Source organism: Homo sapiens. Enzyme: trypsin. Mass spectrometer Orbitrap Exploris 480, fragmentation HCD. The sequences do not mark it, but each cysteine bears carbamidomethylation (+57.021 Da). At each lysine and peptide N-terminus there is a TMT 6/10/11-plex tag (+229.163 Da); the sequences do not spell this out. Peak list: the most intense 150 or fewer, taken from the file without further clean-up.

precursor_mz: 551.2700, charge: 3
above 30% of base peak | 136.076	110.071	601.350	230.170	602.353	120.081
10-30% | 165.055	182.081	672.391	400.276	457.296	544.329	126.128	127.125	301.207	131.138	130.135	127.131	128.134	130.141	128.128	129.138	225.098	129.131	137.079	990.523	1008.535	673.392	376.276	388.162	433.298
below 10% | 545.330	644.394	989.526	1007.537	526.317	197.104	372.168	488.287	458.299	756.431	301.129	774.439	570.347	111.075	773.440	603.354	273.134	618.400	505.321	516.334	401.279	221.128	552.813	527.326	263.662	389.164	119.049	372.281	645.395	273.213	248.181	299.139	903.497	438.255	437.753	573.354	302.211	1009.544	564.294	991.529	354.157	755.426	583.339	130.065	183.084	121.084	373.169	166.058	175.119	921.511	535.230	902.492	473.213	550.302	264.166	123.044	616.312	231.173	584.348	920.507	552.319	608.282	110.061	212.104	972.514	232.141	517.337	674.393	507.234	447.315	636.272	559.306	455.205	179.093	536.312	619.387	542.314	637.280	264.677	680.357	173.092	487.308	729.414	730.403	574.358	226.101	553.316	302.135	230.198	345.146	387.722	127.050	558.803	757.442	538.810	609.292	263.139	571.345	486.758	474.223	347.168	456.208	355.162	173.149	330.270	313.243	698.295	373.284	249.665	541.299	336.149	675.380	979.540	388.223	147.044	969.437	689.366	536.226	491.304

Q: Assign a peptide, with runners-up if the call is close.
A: AVGSGATFSHYYY, 0.99

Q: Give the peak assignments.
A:
182.081: y1
345.146: y2
301.207: b1
400.276: b2
457.296: b3
544.329: b4
601.350: b5
672.391: b6
773.440: b7
920.507: b8
1007.537: b9
526.317: b4-H2O
583.339: b5-H2O
755.426: b7-H2O
902.492: b8-H2O
989.526: b9-H2O
273.213: a1
372.281: a2
516.334: a4
573.354: a5
644.394: a6
979.540: a9
173.092: internal-AT
197.104: internal-SH-CO
225.098: internal-SH
273.134: internal-HY-CO
301.129: internal-HY
354.157: internal-FSH-H2O
372.168: internal-FSH
388.162: internal-SHY
473.213: internal-TFSH
535.230: internal-FSHY
110.071: H immonium
120.081: F immonium
136.076: Y immonium
230.170: tag ion
126.128: reporter
127.125: reporter
127.131: reporter
128.128: reporter
128.134: reporter
129.131: reporter
129.138: reporter
130.135: reporter
130.141: reporter
131.138: reporter
111.075: H immonium isotope
121.084: F immonium isotope
137.079: Y immonium isotope
183.084: y1 isotope
226.101: internal-SH isotope
231.173: tag ion isotope
302.135: internal-HY isotope
302.211: b1 isotope
355.162: internal-FSH-H2O isotope
373.284: a2 isotope
389.164: internal-SHY isotope
401.279: b2 isotope
458.299: b3 isotope
517.337: a4 isotope
527.326: b4-H2O isotope
545.330: b4 isotope
574.358: a5 isotope
584.348: b5-H2O isotope
602.353: b5 isotope
603.354: b5 2nd isotope
645.395: a6 isotope
673.392: b6 isotope
674.393: b6 2nd isotope

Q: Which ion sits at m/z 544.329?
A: That peak, m/z 544.329, is b4: the first 4 residues (AVGS), charge 1+.

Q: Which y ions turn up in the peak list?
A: y1 and y2.

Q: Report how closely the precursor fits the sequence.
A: We calculate m/z 551.2700, so the error is 0.0 ppm.